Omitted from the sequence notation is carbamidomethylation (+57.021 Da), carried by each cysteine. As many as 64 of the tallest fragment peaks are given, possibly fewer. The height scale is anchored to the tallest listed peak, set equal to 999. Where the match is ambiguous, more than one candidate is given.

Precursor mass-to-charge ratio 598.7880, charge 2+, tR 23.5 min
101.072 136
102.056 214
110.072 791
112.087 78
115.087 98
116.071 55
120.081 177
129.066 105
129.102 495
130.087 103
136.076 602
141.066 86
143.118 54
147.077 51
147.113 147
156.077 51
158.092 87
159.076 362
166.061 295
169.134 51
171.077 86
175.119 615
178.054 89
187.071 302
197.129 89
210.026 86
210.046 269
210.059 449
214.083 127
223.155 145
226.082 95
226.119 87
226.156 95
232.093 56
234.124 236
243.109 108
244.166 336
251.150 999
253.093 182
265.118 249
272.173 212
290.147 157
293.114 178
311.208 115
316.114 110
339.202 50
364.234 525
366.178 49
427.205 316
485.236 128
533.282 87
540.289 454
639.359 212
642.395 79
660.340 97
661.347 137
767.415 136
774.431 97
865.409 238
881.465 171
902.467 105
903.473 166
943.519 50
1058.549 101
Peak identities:
175.119	y1 +R
290.147	y2 +D
427.205	y3 +H
540.289	y4 +L
639.359	y5 +V
767.415	y6 +Q
881.465	y7 +N
187.071	b2 +DA
316.114	b3 +E
158.092	y1-NH3
159.076	a2
366.178	LHD internal
101.072	Q immonium
102.056	E immonium
110.072	H immonium
112.087	R-NH3 immonium
Top candidate: DAENQVLHDR (almost certain)
Precursor error: +2.7 ppm
Bond coverage: 8 of 9
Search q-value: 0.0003
Observed mass: 1195.561 Da
Stretches of unproven order: D1-A2

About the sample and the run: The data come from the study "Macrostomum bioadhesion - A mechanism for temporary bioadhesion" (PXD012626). The sample originates from Macrostomum lignano. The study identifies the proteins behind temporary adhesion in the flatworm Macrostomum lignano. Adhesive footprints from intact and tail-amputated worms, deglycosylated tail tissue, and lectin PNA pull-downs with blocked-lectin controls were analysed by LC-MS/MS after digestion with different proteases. Sample details: strain: DV1; material: tail tissue; extract: deglycosylated. Digestion: trypsin. Mass spectrometer: Q Exactive. Fragmentation method: HCD.